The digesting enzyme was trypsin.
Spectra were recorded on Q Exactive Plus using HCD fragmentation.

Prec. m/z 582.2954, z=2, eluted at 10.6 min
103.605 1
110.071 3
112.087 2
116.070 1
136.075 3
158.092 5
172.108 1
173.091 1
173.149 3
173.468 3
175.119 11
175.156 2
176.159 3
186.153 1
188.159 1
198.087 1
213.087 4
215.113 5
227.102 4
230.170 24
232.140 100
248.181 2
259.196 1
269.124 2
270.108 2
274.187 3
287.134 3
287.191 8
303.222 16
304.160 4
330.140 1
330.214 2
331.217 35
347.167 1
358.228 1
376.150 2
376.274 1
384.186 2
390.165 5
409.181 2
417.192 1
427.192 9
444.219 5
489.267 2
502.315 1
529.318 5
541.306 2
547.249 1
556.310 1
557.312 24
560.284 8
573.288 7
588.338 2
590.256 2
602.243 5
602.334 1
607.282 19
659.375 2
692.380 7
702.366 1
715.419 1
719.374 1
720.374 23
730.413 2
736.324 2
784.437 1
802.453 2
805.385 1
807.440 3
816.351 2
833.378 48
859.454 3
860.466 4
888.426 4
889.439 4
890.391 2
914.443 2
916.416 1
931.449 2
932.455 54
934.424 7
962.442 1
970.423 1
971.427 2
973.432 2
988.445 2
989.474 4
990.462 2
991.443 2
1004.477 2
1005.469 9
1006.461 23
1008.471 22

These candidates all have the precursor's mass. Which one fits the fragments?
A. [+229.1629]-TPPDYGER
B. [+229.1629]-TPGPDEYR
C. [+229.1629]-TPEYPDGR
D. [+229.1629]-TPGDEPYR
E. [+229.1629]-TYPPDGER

C
b and y ions with a match: 7 for A, 6 for B, 13 for C, 6 for D and 7 for E.

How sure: 99%
Ions assigned:
mz,ion
112.087,Imm-R-NH3
136.075,Imm-Y
158.092,y1-NH3
175.119,y1
213.087,int(PD)
215.113,y2-NH3
227.102,int(PE)
230.170,cleaved tag
232.140,y2
270.108,int(PDG)
303.222,a1
330.140,y3-NH3
331.217,b1
347.167,y3
376.150,int(YPD)
390.165,int(PEY)
417.192,y7^2
427.192,y4-NH3
444.219,y4
529.318,a3
557.312,b3
573.288,prec-H2O^2
590.256,y5-NH3
602.243,int(PEYPD)
607.282,y5
692.380,a4
702.366,b4-H2O
720.374,b4
736.324,y6
816.351,y7-NH3
833.378,y7
914.443,b6-H2O
932.455,b6
989.474,b7
Likely interfering peptide: [+229.1629]-QMVAAEER, 2+, precursor 581.81. Ions: y2 304.160, b2 489.267, b3 588.338, b4 659.375, b5 730.413, y7 805.385, b6 859.454